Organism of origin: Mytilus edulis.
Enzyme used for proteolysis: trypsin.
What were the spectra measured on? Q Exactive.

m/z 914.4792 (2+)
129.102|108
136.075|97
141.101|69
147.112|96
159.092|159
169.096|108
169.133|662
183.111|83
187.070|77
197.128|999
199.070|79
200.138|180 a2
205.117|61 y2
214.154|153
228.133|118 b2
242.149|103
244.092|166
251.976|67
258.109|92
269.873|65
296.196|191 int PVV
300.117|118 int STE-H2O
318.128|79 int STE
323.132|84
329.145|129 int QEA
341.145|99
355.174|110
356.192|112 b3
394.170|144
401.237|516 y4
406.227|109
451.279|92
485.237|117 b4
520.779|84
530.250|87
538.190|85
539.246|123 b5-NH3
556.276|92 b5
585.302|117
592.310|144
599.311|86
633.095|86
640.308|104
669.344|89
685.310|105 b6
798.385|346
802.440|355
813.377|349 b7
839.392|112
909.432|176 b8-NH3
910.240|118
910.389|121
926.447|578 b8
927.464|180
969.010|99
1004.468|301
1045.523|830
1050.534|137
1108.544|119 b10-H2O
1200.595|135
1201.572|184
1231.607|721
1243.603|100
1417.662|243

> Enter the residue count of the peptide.
17 amino acid residues.

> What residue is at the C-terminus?
Residue: serine (S).

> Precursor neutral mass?
1826.944 Da, obtained as 2 × (m/z − 1.00728).

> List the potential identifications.
NLQEAEQIISTEAPVVS
Est. probability: 90%

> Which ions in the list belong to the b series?
b2, b3, b4, b5, b6, b7 and b8.

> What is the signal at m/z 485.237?
The ion at m/z 485.237 is b4, corresponding to the first 4 residues (NLQE), charge 1+.

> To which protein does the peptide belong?
LLGL (MEDL_1869, A0A8S3PRL2), residues 1312 to 1328; the same sequence is also encoded elsewhere (other genes: 1).